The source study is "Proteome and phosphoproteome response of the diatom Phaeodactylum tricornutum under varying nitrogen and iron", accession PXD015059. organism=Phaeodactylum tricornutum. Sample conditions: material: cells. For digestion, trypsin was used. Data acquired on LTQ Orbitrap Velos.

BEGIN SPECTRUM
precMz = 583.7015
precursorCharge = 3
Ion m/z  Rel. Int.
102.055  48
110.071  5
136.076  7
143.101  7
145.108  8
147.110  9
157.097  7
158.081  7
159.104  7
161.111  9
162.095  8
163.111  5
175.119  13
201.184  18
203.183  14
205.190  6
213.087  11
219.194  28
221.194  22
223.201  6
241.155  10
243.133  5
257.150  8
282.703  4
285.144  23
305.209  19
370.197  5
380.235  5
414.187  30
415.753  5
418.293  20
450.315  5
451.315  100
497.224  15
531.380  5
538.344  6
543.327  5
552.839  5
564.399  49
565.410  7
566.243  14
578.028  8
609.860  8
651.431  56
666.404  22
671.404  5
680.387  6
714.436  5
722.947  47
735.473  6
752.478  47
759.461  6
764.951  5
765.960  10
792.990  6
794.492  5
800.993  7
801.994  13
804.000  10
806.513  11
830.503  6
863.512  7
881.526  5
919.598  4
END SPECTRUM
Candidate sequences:
#1 [+304.2054]-LLNNALAAGK[+304.2054]R - 90%
Modifications: an iTRAQ 8-plex tag on the N-terminus and an iTRAQ 8-plex tag on K10
Elemental formula: C63[13C]14H137N23[15N]2O20
Calculated mass: 1748.0882 Da
Mass error: -3.2 ppm
Protein's organism: Phaeodactylum tricornutum
Order not shown by the fragments: A8-K10
Annotation: {"175.12": "y1", "735.47": "y4", "806.51": "y5", "919.60": "y6", "552.84": "y8^2", "609.86": "y9^2", "666.40": "y10^2", "418.29": "b1", "531.38": "b2", "759.46": "b4", "830.50": "b5", "578.03": "prec-NH3^3", "305.21": "whole tag"}